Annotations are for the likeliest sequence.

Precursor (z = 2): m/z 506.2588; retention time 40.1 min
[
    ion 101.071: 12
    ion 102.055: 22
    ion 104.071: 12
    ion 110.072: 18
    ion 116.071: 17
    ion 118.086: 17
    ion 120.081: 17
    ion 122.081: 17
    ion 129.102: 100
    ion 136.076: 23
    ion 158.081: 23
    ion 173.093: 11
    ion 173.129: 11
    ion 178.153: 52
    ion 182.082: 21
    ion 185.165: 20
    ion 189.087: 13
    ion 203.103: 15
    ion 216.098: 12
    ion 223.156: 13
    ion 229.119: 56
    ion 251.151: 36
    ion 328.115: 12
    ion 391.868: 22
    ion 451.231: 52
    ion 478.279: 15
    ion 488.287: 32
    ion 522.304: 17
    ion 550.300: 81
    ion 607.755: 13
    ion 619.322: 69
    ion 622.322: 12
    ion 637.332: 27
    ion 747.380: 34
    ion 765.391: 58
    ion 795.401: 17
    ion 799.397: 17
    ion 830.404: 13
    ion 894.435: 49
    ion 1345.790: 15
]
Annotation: 101.071 = immonium Q, 102.055 = immonium E, 110.072 = immonium H, 118.086 = y1+, 216.098 = int(SQ), 223.156 = a2+, 229.119 = y2-H2O+, 251.151 = b2+, 451.231 = b4+, 522.304 = a5+, 550.300 = b5+, 619.322 = b6-H2O+, 637.332 = b6+, 747.380 = b7-H2O+, 765.391 = b7+, 894.435 = b8+
Best candidate: HIAEVSQEV
Est. probability: 99%
Could also be: none
Elemental formula: C43H70N12O16
Theoretical neutral mass: 1010.5033 Da
Matched intensity: 52%
Cleavages seen: 6 of 8
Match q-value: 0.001
Protein: Syntaxin-binding protein 1 (STXBP1, P61764)
Taxon: Homo sapiens
Observed mass: 1010.503 Da
Order taken from the database: H1-I2, A3-E4

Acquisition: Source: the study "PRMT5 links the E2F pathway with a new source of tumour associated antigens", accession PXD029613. Species of origin: Homo sapiens. Recorded for this sample: strain: HCT116; material: colon cancer cells. Enzyme field: none; sample not digested. Mass spectrometer: Orbitrap Fusion Lumos.